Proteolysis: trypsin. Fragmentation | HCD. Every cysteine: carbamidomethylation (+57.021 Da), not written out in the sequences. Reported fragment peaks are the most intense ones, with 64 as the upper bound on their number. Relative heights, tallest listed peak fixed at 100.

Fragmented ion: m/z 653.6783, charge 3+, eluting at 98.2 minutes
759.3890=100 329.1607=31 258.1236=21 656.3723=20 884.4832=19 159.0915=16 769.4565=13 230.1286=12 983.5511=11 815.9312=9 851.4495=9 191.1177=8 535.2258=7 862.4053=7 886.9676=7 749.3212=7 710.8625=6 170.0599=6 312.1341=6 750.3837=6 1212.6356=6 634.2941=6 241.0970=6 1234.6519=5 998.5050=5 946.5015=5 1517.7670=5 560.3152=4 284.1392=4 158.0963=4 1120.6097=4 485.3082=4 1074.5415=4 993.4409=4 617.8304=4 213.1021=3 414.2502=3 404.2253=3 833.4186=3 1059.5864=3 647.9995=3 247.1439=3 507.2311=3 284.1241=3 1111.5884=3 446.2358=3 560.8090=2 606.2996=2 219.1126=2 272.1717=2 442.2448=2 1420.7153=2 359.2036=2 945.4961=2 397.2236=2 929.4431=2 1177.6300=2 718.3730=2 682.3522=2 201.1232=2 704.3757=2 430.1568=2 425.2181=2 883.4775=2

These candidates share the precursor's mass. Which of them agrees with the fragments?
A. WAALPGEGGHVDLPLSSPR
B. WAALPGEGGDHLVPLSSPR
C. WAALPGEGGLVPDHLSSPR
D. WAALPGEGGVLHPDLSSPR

Which one? A, WAALPGEGGHVDLPLSSPR. Count the b and y ions that match: 23 for A, 20 for B, 19 for C and 19 for D.

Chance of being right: 90%
Identified fragments: 159.0915 is immonium W, 201.1232 is LS internal, 230.1286 is a(2), 258.1236 is b(2), 272.1717 is y(2), 284.1241 is PGE internal, 329.1607 is b(3), 359.2036 is y(3), 414.2502 is a(4), 442.2448 is b(4), 446.2358 is y(4), 535.2258 is PGEGGH internal, 560.8090 is y(10)^2, 617.8304 is y(12)^2, 647.9995 is precursor-17^3, 656.3723 is y(6), 682.3522 is y(13)^2, 710.8625 is y(14)^2, 750.3837 is y(15)-18^2, 759.3890 is y(15)^2, 769.4565 is y(7), 815.9312 is y(16)^2, 851.4495 is y(17)^2, 884.4832 is y(8), 886.9676 is y(18)^2, 983.5511 is y(9), 1120.6097 is y(10), 1177.6300 is y(11), 1234.6519 is y(12), 1420.7153 is y(14), 1517.7670 is y(15)